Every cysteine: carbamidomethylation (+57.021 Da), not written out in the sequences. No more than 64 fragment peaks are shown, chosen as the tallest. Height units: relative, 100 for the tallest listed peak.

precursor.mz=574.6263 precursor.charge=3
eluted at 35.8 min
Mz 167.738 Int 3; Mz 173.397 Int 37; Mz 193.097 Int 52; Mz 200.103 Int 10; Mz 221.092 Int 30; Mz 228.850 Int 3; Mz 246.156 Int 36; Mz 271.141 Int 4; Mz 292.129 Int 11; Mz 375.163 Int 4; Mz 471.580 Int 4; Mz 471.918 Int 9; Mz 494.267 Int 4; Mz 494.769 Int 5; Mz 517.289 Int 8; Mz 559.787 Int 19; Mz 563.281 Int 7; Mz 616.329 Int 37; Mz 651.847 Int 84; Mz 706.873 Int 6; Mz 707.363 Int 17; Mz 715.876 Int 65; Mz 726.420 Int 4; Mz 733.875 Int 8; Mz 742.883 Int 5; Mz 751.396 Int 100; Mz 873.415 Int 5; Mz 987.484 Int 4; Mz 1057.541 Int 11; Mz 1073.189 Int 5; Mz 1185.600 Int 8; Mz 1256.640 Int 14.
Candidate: GYAQAIMIELDRDAR (99%)
PTMs: none
Theoretical neutral mass: 1720.8567 Da
Precursor mass error: +0.2 ppm
Intensity explained: 79%
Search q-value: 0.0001
From protein: ATP synthase subunit delta (atpD2, A0A0D8FWA4)
Location: 119-133
Species: Ferrimicrobium acidiphilum
Labelled peaks:
mz,ion
751.396,y13++
651.847,y11++
715.876,y12++
193.097,a2
616.329,y10++
246.156,y2
221.092,b2
559.787,y9++
707.363,y12-NH3++
292.129,b3
200.103,int. AQ
517.289,y4
706.873,y12-H2O++
494.769,y8++ isotope
742.883,y13-NH3++
494.267,y8++
271.141,int. AQA

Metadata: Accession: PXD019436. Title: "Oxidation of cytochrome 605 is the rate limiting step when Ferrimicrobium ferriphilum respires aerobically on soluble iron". The sample comes from Ferrimicrobium acidiphilum DSM 19497. Sample conditions: run type: fraction series; strain: DSM 19497; material: cells; fraction: basic reverse phase fraction 09. The protease here was trypsin. Instrument: Orbitrap Fusion (fragmentation by HCD).